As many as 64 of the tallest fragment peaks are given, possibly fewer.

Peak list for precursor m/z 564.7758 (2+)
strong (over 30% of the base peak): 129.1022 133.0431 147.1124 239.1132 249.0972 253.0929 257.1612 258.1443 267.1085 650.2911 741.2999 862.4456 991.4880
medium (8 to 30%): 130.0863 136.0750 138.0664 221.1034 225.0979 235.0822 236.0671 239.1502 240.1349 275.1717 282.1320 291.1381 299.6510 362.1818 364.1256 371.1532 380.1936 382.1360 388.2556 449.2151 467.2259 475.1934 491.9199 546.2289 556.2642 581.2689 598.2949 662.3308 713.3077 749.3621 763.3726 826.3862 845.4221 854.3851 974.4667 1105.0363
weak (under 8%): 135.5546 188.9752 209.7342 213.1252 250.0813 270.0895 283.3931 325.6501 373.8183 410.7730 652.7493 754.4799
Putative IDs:
1. HELSNC(+57.02)IQK	confident, 99%
Calculated monoisotopic mass: 1127.5393 Da | Precursor mass error: -2.0 ppm | Bonds covered: 8 of 8 | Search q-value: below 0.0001 | Protein: Uncharacterized protein LOC113498898 isoform X1 (LOC113498898, A0A7E5W2X2) | Position in protein: 288-296 | Species: Trichoplusia ni | Residues whose order the peaks leave open: none
Marked peaks:
mz,ion
147.1124,y(1)
275.1717,y(2)
388.2556,y(3)
662.3308,y(5)
749.3621,y(6)
862.4456,y(7)
991.4880,y(8)
267.1085,b(2)
380.1936,b(3)
467.2259,b(4)
581.2689,b(5)
291.1381,b(5)^2
741.2999,b(6)
371.1532,b(6)^2
854.3851,b(7)
129.1022,y(1)-18
130.0863,y(1)-17
257.1612,y(2)-18
258.1443,y(2)-17
845.4221,y(7)-17
974.4667,y(8)-17
249.0972,b(2)-18
362.1818,b(3)-18
449.2151,b(4)-18
282.1320,b(5)-18^2
239.1132,a(2)
713.3077,a(6)
826.3862,a(7)
556.2642,p-17^2
133.0431,imm(C(cam))

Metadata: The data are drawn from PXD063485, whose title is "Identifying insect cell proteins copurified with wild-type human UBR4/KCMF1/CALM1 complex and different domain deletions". Taxonomy: Trichoplusia ni. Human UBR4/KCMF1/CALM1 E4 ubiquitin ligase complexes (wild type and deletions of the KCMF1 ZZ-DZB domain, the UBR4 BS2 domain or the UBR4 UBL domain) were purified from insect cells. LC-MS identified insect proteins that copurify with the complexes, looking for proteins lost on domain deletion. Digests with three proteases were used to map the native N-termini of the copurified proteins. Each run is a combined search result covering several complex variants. Recorded for this sample: strain: High Five cells; material: purified recombinant human UBR4/KCMF1/CALM1 complex with copurified insect proteins; extract: HisTrap affinity and size-exclusion purification. The digest was prepared with trypsin. Measured on Orbitrap Exploris 480 (HCD).